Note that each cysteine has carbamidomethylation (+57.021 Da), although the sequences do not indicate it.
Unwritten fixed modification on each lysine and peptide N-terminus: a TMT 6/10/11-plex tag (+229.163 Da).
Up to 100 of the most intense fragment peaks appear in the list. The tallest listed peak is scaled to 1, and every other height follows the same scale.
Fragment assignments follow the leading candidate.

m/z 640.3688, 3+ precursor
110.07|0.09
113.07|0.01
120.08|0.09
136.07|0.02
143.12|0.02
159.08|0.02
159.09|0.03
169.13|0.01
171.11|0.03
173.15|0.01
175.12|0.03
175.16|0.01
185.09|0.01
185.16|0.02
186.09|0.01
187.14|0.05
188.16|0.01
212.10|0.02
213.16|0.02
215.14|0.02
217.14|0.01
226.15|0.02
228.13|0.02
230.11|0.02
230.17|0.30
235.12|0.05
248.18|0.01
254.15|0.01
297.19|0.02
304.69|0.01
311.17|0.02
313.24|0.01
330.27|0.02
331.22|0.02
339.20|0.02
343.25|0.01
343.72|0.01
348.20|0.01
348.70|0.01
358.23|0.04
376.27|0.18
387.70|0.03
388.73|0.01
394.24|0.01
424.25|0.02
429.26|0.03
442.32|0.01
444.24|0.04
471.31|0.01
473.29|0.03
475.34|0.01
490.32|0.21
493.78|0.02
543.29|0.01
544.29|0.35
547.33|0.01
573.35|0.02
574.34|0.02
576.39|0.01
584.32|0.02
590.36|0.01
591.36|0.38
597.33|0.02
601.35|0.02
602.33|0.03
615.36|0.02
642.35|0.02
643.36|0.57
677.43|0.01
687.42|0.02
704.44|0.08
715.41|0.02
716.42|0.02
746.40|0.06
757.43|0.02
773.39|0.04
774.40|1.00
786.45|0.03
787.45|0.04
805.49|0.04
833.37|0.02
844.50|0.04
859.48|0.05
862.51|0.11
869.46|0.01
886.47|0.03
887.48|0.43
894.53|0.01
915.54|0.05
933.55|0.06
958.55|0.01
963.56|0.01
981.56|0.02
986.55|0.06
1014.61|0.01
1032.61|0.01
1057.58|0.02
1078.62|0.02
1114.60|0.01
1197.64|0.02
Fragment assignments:
y1 +K: 376.27
y2 +N: 490.32
y3 +T: 591.36
y4 +L: 704.44
y5 +T: 805.49
y6 +G: 862.51
y7 +A: 933.55
y8 +V: 1032.61
y9^2 +I: 573.35
b1 +Q: 358.23
b2 +A: 429.26
b3 +D: 544.29
b4 +V: 643.36
b5 +M: 774.40
b6 +I: 887.48
b7 +V: 986.55
b8 +A: 1057.58
b9 +G: 1114.60
y2-NH3: 473.29
y3-NH3: 574.34
y4-NH3: 687.42
y4-H2O^2: 343.72
y5-H2O^2: 394.24
y6-H2O: 844.50
y7-H2O: 915.54
y8-H2O: 1014.61
b10-H2O: 1197.64
a4: 615.36
a5: 746.40
a6: 859.48
a7: 958.55
internal-VA-CO: 143.12
internal-GT: 159.08
internal-VA: 171.11
internal-IV-CO: 185.16
internal-TL-CO: 187.14
internal-AGT-H2O: 212.10
internal-IV: 213.16
internal-TL: 215.14
internal-VAG: 228.13
internal-AGT: 230.11
intact tag: 230.17
Candidate sequences:
1) QADVMIVAGTLTNK (near certain, 99%)
PTMs: only the fixed ones; Elemental formula: C78[13C]8H149N19[15N]2O25S; Intensity explained: 79%; Bond coverage: 13 of 13; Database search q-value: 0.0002; Measured neutral mass: 1918.085 Da; Residues whose order the peaks leave open: none

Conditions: Digestion was done with trypsin. The fragmentation method was HCD.